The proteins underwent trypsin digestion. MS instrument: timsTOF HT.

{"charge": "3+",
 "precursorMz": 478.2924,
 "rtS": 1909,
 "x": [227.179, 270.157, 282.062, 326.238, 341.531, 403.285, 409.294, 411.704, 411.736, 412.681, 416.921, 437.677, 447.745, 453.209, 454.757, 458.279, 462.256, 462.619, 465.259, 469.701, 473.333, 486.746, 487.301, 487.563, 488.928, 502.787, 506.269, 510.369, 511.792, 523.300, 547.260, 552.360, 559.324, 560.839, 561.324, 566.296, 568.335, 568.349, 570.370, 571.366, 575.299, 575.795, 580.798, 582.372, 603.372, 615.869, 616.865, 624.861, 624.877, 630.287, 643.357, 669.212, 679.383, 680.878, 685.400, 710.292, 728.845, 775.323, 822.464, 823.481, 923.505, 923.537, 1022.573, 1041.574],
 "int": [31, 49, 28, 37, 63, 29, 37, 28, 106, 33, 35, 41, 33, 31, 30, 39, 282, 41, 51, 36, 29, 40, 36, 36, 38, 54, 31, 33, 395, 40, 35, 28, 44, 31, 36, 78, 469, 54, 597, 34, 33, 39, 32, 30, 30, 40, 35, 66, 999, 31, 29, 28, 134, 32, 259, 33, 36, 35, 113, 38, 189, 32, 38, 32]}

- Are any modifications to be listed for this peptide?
  None to report.

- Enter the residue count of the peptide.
  Number of residues: 13.

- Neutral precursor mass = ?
  1431.855 Da, obtained as 3 × (m/z − 1.00728).

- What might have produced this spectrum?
  ALLIVTHDPAVRK (99%)

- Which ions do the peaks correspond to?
  y7 2+ 411.736
y11 3+ 416.921
int(VTHD) 453.209
y8 2+ 462.256
y9-H2O 2+ 502.787
b5 510.369
y9 2+ 511.792
y10-H2O 2+ 559.324
y10 2+ 568.335
y5 570.370
y11-H2O 2+ 615.869
y11 2+ 624.877
y6 685.400
y7 822.464
y8 923.505
y9 1022.573